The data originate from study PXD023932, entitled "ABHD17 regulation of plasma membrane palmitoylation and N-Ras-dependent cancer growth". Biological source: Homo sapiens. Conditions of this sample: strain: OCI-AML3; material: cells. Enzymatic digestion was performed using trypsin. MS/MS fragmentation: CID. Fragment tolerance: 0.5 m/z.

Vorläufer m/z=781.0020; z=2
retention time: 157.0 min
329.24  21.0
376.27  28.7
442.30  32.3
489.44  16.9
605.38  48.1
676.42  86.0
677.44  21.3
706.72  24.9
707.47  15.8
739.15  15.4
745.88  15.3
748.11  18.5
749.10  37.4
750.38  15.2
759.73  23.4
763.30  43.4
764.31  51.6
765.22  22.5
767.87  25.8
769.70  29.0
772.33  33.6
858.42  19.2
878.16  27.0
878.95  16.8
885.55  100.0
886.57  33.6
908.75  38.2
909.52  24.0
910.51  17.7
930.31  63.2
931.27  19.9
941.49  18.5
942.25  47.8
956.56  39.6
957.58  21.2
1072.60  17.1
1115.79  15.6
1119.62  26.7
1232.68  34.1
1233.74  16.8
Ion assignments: 329.24 b1+, 376.27 y1+, 442.30 b2+, 489.44 y2+, 605.38 b3+, 676.42 b4+, 677.44 b4+ isotope, 772.33 precursor-H2O++, 885.55 y5+, 886.57 y5+ isotope, 941.49 b6-H2O+, 956.56 y6+, 957.58 y6+ isotope, 1072.60 b7+, 1119.62 y7+, 1232.68 y8+, 1233.74 y8+ isotope
What it could be:
* [TMT6plex]-VLYAPWLLK[TMT6plex] | 99%
Molecular formula: C73[13C]8H127N13[15N]2O15
Calculated monoisotopic mass: 1559.9845 Da
Backbone bonds with an ion: 6 of 8
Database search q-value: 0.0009
Neutral mass: 1559.989 Da
Stretches of unproven order: P5-L7